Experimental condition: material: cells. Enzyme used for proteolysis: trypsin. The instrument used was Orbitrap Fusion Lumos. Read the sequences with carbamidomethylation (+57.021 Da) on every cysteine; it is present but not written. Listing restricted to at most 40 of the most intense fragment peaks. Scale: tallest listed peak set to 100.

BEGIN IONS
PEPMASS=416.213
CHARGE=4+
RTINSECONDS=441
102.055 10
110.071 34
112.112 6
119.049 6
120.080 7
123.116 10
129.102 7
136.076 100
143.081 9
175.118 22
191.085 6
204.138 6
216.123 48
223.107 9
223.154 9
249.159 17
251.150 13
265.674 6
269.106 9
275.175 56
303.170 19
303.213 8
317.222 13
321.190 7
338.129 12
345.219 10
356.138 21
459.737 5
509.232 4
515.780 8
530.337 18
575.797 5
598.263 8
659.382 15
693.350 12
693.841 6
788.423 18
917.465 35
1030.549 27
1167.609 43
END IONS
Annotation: imm E = 102.055, imm H = 110.071, imm Y = 136.076, y1 = 175.118, internal HL-28 = 223.154, a2 = 249.159, internal HL = 251.150, y4(2+) = 265.674, internal MH = 269.106, y2 = 303.213, y5-18(2+) = 321.190, internal SMH-18 = 338.129, internal SMH = 356.138, internal HLEE = 509.232, y8(2+) = 515.780, y4 = 530.337, y9-17(2+) = 575.797, y5 = 659.382, y11(2+) = 693.350, y6 = 788.423, y7 = 917.465, y8 = 1030.549, y9 = 1167.609
Putative peptide: LYSMHLEEEINKR, probability 0.99
Modified residues: none
Chemical formula: C72H116N20O23S
Monoisotopic mass: 1660.8243 Da
Explained intensity: 66%
Observed mass: 1660.823 Da
Order not fixed by the main ion series: L1-Y2, S3-M4, I10-N11